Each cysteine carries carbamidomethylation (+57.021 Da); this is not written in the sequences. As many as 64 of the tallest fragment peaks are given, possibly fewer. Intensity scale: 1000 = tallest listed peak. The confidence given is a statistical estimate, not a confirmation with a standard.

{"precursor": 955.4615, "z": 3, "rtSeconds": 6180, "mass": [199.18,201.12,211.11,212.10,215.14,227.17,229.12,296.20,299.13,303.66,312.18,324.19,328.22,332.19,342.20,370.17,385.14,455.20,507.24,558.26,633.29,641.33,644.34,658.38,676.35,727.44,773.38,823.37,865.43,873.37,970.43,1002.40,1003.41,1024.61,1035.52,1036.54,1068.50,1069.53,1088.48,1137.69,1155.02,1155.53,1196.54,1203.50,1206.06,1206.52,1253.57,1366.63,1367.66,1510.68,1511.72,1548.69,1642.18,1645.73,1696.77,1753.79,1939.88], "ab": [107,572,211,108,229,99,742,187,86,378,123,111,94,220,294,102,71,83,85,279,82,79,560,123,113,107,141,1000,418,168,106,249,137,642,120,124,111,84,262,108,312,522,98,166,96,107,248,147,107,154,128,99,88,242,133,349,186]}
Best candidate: unassigned
Measured neutral mass: 2863.363 Da

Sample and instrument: Organisms in this study: Caenorhabditis elegans and Homo sapiens. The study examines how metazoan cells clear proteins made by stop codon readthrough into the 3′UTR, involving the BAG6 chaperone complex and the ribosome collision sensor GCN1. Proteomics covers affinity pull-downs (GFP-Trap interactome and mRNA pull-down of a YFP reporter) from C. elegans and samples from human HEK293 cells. Cleaved with trypsin. Note that the data were acquired on Q Exactive HF with HCD fragmentation.